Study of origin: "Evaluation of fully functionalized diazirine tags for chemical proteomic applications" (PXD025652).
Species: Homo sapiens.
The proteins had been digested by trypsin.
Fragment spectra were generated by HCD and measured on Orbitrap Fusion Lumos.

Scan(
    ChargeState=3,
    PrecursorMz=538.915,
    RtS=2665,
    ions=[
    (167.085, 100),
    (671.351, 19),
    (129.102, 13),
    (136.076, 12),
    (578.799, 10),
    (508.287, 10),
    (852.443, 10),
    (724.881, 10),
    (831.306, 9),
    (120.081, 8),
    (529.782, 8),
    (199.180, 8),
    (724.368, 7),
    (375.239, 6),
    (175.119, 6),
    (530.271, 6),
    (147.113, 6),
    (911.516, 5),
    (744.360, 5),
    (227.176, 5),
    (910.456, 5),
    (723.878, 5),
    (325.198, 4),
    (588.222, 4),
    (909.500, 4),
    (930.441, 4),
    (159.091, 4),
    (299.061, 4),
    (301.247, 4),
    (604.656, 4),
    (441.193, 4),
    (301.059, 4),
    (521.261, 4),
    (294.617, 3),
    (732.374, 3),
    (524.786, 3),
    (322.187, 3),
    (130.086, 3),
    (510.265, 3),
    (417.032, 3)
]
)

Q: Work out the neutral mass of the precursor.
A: 1613.723 Da, found by subtracting 1.00728 from the m/z and multiplying the difference by 3.

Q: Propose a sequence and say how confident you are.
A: {"HM[Oxidation]GVM[Oxidation]AGDIYSVFR": "very strong, 99%"}

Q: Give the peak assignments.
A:
  175.119 y1
  322.187 y2
  508.287 y4
  671.351 y5
  441.193 b4
  588.222 b5
  294.617 b5++
  831.306 b8
  120.081 Imm-F
  136.076 Imm-Y